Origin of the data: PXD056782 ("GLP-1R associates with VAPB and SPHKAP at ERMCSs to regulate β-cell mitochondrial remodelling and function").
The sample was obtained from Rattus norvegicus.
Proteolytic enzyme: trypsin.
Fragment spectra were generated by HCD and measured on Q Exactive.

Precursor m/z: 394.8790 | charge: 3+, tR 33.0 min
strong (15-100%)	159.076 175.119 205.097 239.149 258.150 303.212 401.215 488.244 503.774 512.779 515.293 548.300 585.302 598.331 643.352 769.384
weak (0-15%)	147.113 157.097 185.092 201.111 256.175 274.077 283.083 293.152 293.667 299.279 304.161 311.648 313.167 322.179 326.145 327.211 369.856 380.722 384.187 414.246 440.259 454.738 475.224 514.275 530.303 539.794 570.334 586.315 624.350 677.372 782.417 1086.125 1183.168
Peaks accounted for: 175.119 -> y1 +R; 304.161 -> y2 +E; 401.215 -> y3 +P; 201.111 -> y3++; 488.244 -> y4 +S; 585.302 -> y5 +P; 293.152 -> y5++; 769.384 -> y7 +PS; 512.779 -> y9++ +VR; 548.300 -> y10++ +A; 159.076 -> b2 +SA; 258.150 -> b3 +V; 414.246 -> b4 +R; 598.331 -> b6 +PS; 782.417 -> b8 +PS; 384.187 -> y3-NH3; 454.738 -> y8-NH3++; 503.774 -> y9-H2O++; 539.794 -> y10-NH3++; 677.372 -> b7-H2O; 570.334 -> a6; 157.097 -> PS-CO internal; 185.092 -> PS internal; 256.175 -> VR internal; 440.259 -> VRPS internal
Putative peptide: SAVRPSPSPER
P(correct): 99%
Molecular formula: C49H83N17O17
Calculated monoisotopic mass: 1181.6153 Da
Intensity explained: 65%
Source protein: Serine/arginine repetitive matrix 2 (Srrm2, A0A8I6A2Y2)
Position in protein: 343-353
Protein's organism: Rattus norvegicus
Order not shown by the fragments: P5-S6